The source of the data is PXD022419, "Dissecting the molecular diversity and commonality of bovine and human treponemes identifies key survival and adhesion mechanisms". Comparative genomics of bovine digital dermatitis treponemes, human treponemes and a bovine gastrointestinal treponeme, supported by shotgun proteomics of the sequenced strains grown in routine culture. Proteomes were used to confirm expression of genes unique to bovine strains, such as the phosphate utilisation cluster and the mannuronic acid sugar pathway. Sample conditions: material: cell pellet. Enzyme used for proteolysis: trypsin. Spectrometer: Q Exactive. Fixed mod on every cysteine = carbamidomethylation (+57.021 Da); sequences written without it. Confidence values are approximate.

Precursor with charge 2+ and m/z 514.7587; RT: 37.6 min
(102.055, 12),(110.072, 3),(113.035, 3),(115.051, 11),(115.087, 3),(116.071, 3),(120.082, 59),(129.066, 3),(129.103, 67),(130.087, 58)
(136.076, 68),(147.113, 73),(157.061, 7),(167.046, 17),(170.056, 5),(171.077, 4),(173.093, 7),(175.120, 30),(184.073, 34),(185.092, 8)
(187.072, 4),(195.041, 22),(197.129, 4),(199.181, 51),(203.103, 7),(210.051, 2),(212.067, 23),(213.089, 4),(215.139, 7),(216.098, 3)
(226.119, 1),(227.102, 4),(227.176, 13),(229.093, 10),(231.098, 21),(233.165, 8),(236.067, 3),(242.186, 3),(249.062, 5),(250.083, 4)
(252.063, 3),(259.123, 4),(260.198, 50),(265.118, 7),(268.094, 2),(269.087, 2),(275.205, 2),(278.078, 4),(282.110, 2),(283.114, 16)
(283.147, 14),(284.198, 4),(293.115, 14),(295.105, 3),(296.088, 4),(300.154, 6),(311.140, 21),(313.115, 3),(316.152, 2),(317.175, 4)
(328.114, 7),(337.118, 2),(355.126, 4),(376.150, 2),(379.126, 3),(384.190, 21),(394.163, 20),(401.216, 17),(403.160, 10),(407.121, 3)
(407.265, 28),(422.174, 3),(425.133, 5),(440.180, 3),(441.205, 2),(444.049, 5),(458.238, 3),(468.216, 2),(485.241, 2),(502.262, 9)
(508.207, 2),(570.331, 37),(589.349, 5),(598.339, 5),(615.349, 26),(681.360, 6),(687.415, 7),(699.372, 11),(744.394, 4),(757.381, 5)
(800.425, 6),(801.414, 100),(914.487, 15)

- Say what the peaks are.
  102.055: E immonium
120.082: F immonium
129.103: y1-H2O
130.087: y1-NH3
136.076: Y immonium
147.113: y1
212.067: b2-NH3
229.093: b2
242.186: y2-H2O
260.198: y2
313.115: b3-NH3
376.150: int TEY-H2O
394.163: int TEY
407.265: y3
422.174: int EYF-H2O
440.180: int EYF
508.207: int NTEY
570.331: y4
681.360: y5-H2O
699.372: y5
800.425: y6

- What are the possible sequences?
  NNTEYFLK
Confidence in the match: near certain, 99%
Competing matches: none
Likely interfering peptide: ILGEITPER/2 at m/z 514.30, with y1 175.120, b2 227.176, b3 284.198, y3 401.216, y4 502.262, y5 615.349, y6 744.394, y7 801.414